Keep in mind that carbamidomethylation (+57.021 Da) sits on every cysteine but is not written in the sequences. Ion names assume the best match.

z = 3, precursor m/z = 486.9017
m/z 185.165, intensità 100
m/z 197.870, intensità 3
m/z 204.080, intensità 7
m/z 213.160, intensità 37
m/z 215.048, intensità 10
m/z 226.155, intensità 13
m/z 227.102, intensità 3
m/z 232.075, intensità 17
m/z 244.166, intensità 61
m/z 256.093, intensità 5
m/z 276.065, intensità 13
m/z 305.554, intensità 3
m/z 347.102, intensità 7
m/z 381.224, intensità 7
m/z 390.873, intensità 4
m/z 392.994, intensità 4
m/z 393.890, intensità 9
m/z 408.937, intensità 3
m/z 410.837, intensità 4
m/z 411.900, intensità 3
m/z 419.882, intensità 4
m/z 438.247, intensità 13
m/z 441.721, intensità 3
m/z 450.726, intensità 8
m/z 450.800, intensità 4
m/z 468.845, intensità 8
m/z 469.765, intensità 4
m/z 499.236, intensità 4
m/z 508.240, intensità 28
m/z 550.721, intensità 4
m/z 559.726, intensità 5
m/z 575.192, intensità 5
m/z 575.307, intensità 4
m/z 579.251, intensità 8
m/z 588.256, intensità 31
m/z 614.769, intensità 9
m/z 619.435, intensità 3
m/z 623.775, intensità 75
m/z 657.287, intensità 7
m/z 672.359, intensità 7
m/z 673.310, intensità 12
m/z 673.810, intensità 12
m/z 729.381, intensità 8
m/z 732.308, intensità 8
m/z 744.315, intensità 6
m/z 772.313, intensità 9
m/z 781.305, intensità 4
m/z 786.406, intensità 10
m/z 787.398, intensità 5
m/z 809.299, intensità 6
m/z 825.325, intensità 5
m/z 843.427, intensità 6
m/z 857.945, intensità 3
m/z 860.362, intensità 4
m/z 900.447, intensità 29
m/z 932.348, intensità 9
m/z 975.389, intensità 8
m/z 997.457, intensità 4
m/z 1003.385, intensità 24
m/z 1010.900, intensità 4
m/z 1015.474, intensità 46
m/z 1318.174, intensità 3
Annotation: y2 244.166, y3 381.224, y4 438.247, y5 575.307, y6 672.359, y7 729.381, y8 786.406, y9 843.427, y10 900.447, y10++ 450.726, y11 1015.474, y11++ 508.240, y12++ 588.256, y13++ 623.775, b2 213.160, y2-H2O 226.155, y11-H2O 997.457, y11-H2O++ 499.236, y12-H2O++ 579.251, y13-H2O++ 614.769, a2 185.165, int AC-CO 204.080, int AC 232.075, int CD 276.065, int ACD 347.102
Putative IDs:
1. IVACDGGGGPHGHPK (0.99)
Mods: only the fixed ones
Cleavages seen: 12 of 14
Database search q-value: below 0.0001
Precursor neutral mass: 1457.683 Da

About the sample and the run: The sample analysed here came from Thermochaetoides thermophila. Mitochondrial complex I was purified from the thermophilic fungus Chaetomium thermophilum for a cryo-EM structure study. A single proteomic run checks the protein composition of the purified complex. Sample details: material: purified mitochondrial complex I. Enzyme: trypsin. Acquired on Orbitrap Fusion Lumos with HCD.